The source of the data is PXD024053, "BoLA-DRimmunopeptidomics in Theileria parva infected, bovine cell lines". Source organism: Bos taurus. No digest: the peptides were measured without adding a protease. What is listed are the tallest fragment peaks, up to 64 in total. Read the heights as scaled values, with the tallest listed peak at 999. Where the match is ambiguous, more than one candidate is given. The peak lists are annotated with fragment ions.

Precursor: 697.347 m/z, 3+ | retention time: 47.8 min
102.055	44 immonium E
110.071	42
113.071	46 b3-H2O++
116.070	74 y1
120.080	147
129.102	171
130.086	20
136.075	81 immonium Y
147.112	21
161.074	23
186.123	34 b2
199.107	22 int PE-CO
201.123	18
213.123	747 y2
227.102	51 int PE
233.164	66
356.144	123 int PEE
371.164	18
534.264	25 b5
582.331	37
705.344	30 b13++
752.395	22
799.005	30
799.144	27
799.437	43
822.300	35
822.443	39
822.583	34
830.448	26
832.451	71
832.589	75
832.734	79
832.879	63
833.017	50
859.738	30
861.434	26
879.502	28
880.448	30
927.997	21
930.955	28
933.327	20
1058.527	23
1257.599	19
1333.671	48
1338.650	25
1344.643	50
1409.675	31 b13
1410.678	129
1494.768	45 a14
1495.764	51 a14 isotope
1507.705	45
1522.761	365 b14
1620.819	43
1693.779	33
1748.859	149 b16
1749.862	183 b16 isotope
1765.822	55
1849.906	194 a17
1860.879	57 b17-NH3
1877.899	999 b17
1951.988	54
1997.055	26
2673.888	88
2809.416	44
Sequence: GKGQYSAETSRLMLPEEPP, probable, 90%
Monoisotopic mass: 2089.0150 Da
Bonds covered: 7 of 18
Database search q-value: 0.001
Protein: Sidekick cell adhesion molecule 1 (SDK1, F1MFI5)
Protein positions: 576-594
Species: Bos taurus